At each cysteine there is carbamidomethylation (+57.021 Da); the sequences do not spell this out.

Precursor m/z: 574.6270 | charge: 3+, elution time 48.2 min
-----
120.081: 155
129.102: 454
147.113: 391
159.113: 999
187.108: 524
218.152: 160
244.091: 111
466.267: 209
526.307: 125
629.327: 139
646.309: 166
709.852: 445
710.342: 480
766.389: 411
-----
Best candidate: VSVQQDLWHYTFAK
Estimated probability: 90%
Modifications: none
Molecular formula: C81H116N20O22
Calculated mass: 1720.8573 Da
Matched intensity: 97%
Backbone bonds with an ion: 6 of 13
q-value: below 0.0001
Taxon: Caulobacter vibrioides
Stretches of unproven order: V1-S2, V3-W8, T11-F12
Marked peaks:
m/z 120.081: Imm-F
m/z 129.102: y1-H2O
m/z 147.113: y1
m/z 159.113: a2
m/z 187.108: b2
m/z 218.152: y2
m/z 244.091: int. QD
m/z 466.267: y4
m/z 629.327: y5
m/z 646.309: y10-NH3^2
m/z 709.852: y11-H2O^2
m/z 710.342: y11-NH3^2
m/z 766.389: y6

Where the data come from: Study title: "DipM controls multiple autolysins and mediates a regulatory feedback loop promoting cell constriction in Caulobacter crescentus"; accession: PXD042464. Sample origin: Caulobacter vibrioides. Sample conditions: strain: NA1000 derivative; material: cells; extract: anti-FLAG co-immunoprecipitation after formaldehyde crosslinking. The protease used was trypsin. Spectra were recorded on Q Exactive Plus using HCD fragmentation.